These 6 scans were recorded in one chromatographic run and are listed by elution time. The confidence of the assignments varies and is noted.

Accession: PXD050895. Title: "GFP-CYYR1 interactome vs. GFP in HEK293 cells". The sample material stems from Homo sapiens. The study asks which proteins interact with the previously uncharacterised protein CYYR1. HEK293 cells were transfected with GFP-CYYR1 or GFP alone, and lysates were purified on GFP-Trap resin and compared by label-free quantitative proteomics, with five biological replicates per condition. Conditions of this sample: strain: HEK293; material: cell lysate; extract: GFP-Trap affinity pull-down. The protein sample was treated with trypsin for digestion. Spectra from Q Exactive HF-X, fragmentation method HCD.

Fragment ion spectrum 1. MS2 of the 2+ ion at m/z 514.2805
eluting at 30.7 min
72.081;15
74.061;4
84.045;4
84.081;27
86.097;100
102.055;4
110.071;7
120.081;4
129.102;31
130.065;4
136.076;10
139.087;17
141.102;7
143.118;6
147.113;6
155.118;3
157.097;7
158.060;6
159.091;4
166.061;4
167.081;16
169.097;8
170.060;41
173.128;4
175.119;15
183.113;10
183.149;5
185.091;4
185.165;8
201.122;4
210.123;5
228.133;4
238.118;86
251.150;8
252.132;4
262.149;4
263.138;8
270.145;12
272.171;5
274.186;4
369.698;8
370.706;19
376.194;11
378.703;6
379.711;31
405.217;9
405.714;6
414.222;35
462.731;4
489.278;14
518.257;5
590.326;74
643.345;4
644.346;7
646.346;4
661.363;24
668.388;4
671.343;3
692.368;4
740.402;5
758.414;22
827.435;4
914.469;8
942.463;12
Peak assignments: no assignments
Proposed peptides: unassigned

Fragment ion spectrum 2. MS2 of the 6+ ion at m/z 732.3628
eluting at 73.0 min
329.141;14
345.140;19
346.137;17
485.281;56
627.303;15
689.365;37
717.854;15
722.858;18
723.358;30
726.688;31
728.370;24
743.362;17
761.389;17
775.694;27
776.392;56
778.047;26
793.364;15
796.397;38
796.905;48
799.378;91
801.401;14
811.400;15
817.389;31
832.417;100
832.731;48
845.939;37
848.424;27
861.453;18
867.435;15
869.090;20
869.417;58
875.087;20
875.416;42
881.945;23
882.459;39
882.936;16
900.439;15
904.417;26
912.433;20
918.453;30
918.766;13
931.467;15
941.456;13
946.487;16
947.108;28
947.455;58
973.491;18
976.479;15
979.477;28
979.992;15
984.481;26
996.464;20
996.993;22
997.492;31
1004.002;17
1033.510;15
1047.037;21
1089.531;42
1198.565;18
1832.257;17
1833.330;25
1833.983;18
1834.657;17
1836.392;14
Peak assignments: no assignments
Proposed peptides: unidentified

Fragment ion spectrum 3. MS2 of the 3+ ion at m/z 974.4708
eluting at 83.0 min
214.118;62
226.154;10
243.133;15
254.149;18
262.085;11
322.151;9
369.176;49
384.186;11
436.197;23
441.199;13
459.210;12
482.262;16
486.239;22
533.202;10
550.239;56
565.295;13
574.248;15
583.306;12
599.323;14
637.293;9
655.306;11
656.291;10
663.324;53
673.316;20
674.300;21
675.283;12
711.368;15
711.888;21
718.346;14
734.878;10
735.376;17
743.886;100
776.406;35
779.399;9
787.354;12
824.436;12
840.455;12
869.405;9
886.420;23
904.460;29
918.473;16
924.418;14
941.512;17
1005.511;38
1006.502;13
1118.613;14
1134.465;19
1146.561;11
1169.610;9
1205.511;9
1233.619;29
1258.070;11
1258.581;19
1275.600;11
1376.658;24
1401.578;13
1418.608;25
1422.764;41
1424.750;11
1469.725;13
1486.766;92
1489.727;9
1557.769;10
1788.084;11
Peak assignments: no assignments
Proposed peptides: not identified

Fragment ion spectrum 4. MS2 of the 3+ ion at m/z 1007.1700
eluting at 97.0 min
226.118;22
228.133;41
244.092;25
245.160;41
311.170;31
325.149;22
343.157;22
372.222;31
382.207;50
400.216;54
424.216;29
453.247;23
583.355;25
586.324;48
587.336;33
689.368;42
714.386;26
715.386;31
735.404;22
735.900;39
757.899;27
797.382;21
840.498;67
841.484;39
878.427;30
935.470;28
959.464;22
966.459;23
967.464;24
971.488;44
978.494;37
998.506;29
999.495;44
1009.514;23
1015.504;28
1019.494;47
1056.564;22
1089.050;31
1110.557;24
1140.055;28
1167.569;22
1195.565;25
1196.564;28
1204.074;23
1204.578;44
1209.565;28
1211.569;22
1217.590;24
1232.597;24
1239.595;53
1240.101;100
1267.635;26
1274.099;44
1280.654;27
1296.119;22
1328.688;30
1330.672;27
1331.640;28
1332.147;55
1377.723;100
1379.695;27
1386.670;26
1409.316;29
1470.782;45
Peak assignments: no assignments
Proposed peptides: unassigned

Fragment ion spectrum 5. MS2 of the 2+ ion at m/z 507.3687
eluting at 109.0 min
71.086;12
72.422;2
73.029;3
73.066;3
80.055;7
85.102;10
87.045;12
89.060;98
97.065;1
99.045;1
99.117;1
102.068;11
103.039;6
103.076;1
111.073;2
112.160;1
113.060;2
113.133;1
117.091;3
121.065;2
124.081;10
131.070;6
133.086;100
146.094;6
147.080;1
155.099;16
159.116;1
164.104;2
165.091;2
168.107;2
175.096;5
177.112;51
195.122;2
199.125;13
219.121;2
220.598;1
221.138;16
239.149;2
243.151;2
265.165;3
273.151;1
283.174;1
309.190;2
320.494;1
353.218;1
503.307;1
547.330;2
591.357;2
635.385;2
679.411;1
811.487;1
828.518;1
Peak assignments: no assignments
Proposed peptides: none found

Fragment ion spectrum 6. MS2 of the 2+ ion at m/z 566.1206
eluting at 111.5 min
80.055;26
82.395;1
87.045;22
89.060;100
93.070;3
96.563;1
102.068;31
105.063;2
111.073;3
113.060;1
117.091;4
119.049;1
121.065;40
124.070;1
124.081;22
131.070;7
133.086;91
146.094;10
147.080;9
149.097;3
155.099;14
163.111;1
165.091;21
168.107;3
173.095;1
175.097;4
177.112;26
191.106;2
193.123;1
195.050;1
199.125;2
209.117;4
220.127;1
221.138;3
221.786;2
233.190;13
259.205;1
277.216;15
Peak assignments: no assignments
Proposed peptides: not identified